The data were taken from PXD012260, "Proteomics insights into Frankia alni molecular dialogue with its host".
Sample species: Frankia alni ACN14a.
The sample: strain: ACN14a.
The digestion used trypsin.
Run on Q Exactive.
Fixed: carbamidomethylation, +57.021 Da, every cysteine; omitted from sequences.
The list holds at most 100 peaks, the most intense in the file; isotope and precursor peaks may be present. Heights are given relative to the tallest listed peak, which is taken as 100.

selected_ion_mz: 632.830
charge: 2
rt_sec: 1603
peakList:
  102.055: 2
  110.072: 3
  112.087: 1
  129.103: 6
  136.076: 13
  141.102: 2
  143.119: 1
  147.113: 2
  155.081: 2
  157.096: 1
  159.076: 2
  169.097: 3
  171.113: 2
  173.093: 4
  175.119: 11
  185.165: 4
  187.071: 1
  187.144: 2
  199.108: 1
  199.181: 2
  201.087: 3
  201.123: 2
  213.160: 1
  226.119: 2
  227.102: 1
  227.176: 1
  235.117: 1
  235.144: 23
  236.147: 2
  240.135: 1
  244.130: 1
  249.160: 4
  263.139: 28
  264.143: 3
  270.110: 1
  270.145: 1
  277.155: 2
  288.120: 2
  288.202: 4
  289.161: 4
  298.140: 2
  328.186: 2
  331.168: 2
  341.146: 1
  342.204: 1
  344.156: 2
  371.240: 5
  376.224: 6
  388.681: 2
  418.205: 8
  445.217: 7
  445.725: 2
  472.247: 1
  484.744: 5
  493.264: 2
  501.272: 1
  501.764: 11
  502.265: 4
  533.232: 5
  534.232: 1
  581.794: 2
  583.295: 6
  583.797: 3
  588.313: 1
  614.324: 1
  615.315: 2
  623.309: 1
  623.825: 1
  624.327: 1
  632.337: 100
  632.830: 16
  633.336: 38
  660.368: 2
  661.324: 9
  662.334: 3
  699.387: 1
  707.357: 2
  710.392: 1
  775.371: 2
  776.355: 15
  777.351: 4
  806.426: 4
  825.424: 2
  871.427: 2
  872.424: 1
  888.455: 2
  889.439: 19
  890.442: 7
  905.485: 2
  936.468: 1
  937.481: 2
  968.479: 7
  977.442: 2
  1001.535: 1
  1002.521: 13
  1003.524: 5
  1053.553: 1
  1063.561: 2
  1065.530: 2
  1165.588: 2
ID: VYILN(deam)KDEGGR, probability 0.99
Theoretical neutral mass: 1263.6459 Da; Explained intensity: 50%; Source protein: Elongation factor Tu (tuf, Q0RRS3); Protein positions: 312-322; Neutral mass: 1263.645 Da
What each peak is: 102.055 [immonium E] | 112.087 [immonium R-17] | 136.076 [immonium Y] | 159.076 [internal EG-28] | 175.119 [y1] | 187.071 [internal EG] | 199.181 [internal IL-28] | 227.176 [internal IL] | 235.144 [a2] | 236.147 [a2+i] | 244.130 [internal N(deam)K] | 249.160 [internal YI-28] | 263.139 [b2] | 264.143 [b2+i] | 277.155 [internal YI] | 289.161 [y3] | 331.168 [y6(2+)] | 342.204 [internal ILN(deam)] | 376.224 [b3] | 388.681 [y7(2+)] | 418.205 [y4] | 445.217 [y8(2+)] | 501.764 [y9(2+)] | 502.265 [y9(2+)+i] | 533.232 [y5] | 534.232 [y5+i] | 583.295 [y10(2+)] | 583.797 [y10(2+)+i] | 623.825 [prec-18(2+)] | 624.327 [prec-18(2+)+i] | 632.830 [prec(2+)] | 661.324 [y6] | 776.355 [y7] | 777.351 [y7+i] | 871.427 [y8-18] | 872.424 [y8-18+i] | 889.439 [y8] | 890.442 [y8+i] | 1002.521 [y9] | 1003.524 [y9+i] | 1165.588 [y10]